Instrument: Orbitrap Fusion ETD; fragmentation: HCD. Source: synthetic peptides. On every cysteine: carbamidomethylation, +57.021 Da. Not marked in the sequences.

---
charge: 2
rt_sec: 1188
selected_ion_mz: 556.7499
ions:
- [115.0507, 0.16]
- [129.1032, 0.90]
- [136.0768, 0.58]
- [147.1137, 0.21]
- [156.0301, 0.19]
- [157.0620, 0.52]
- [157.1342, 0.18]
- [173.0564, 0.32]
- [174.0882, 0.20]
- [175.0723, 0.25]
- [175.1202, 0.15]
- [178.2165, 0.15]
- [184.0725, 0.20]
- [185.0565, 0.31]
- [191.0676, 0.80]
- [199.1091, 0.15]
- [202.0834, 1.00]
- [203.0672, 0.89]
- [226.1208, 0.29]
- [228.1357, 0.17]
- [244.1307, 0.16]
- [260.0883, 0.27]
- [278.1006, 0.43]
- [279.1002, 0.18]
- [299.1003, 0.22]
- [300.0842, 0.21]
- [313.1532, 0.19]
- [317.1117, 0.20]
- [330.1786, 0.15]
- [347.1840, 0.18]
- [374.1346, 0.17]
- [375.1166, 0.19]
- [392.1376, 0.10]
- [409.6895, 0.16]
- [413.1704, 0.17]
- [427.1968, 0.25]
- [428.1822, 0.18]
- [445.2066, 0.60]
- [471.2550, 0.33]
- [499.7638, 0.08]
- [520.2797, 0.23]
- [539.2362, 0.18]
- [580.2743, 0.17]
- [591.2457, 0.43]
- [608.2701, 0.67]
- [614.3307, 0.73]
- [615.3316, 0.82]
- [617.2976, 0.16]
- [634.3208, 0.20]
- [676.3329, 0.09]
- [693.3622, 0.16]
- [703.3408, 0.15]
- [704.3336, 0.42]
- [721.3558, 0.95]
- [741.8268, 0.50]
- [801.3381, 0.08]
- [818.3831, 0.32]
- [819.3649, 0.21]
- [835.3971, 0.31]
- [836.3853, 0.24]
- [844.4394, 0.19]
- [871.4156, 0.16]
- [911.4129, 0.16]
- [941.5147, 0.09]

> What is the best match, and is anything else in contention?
{"SNKDYLNSDG": 0.99}

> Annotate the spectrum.
| m/z | ion |
|---|---|
| 191.0676 | y2 |
| 278.1006 | y3 |
| 911.4129 | y8 |
| 202.0834 | b2 |
| 330.1786 | b3 |
| 445.2066 | b4 |
| 608.2701 | b5 |
| 721.3558 | b6 |
| 835.3971 | b7 |
| 173.0564 | y2-H2O |
| 260.0883 | y3-H2O |
| 374.1346 | y4-H2O |
| 375.1166 | y4-NH3 |
| 184.0725 | b2-H2O |
| 185.0565 | b2-NH3 |
| 313.1532 | b3-NH3 |
| 427.1968 | b4-H2O |
| 428.1822 | b4-NH3 |
| 591.2457 | b5-NH3 |
| 703.3408 | b6-H2O |
| 704.3336 | b6-NH3 |
| 409.6895 | b7-NH3++ |
| 174.0882 | a2 |
| 580.2743 | a5 |
| 693.3622 | a6 |
| 175.0723 | internal SD-CO |
| 203.0672 | internal SD |
| 228.1357 | internal LN |
| 244.1307 | internal KD |
| 279.1002 | internal DY |
| 299.1003 | internal NSD-H2O |
| 317.1117 | internal NSD |
| 520.2797 | internal KDYL |
| 136.0768 | imm. Y |